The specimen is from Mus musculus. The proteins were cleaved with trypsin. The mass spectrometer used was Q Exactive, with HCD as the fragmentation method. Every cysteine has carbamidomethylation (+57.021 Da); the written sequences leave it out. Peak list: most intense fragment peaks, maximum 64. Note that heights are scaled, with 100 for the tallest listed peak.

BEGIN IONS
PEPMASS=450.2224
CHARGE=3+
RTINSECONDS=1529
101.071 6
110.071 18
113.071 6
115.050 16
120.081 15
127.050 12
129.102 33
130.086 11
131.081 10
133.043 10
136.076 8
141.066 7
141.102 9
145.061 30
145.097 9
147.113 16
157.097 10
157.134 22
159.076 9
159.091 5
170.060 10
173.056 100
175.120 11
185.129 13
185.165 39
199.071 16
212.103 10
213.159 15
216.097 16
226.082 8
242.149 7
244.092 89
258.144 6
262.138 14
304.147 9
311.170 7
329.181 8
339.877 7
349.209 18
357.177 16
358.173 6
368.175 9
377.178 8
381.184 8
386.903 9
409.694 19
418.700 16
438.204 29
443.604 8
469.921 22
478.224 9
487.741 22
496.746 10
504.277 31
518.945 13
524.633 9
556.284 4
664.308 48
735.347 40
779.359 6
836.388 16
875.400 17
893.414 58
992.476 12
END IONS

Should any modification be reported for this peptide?
The answer is yes: a diglycine remnant of ubiquitin on K10.

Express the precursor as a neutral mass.
M = (m/z − 1.00728) × 3 = 1347.645 Da.

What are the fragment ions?
129.102: y1-H2O
130.086: y1-NH3
131.081: GT-CO internal
133.043: C(cam) immonium
141.066: GT-H2O internal
145.061: a2
147.113: y1
157.097: VG internal
157.134: AI-CO internal
159.076: GT internal
173.056: b2
185.129: AI internal
185.165: IV-CO internal
213.159: IV internal
216.097: a3
226.082: b3-H2O
242.149: GAI internal
244.092: b3
258.144: VGT internal
262.138: y2
329.181: a4
357.177: b4
358.173: K(+114.04)D internal
368.175: y5^2+
409.694: y6-H2O^2+
418.700: y6^2+
438.204: y7-H2O^2+
487.741: y8-H2O^2+
496.746: y8^2+
504.277: y3
664.308: y4
735.347: y5
836.388: y6
875.400: y7-H2O
893.414: y7
992.476: y8

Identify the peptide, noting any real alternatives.
DGAIVGTACK(+114.04)DK 99%

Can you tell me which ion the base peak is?
The peak at m/z 173.056 is b2: the first 2 residues (DG), charge 1+.

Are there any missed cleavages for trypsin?
No site was missed.

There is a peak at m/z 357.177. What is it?
Ion b4 is the peak at m/z 357.177: the first 4 residues (DGAI), charge 1+.